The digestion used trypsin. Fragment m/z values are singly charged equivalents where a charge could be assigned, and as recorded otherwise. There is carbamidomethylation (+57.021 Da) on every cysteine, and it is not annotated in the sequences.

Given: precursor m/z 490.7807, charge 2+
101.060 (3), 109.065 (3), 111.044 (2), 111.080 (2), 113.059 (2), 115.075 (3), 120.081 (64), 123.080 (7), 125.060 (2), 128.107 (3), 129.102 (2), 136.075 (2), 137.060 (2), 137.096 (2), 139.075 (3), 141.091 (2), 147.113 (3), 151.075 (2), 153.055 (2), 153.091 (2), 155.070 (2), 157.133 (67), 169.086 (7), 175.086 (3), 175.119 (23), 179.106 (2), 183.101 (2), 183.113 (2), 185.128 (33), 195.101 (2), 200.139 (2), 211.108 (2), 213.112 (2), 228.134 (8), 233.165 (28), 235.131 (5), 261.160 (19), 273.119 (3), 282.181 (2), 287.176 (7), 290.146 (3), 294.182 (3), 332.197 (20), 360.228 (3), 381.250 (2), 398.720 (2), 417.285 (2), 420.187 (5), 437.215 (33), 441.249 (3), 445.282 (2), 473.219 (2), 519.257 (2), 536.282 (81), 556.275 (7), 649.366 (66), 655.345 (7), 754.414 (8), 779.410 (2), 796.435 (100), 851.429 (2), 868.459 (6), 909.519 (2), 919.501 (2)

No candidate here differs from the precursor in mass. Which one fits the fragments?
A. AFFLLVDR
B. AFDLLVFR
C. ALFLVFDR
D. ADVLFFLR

ALFLVFDR, labeled C.

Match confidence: very strong, 99%
Peak identities: 175.119 = y1; 290.146 = y2; 437.215 = y3; 536.282 = y4; 649.366 = y5; 796.435 = y6; 398.720 = y6(2+); 909.519 = y7; 185.128 = b2; 332.197 = b3; 445.282 = b4; 273.119 = y2-NH3; 420.187 = y3-NH3; 519.257 = y4-NH3; 779.410 = y6-NH3; 157.133 = a2; 417.285 = a4; 233.165 = internal LF-CO; 261.160 = internal LF; 360.228 = internal FLV; 120.081 = F immonium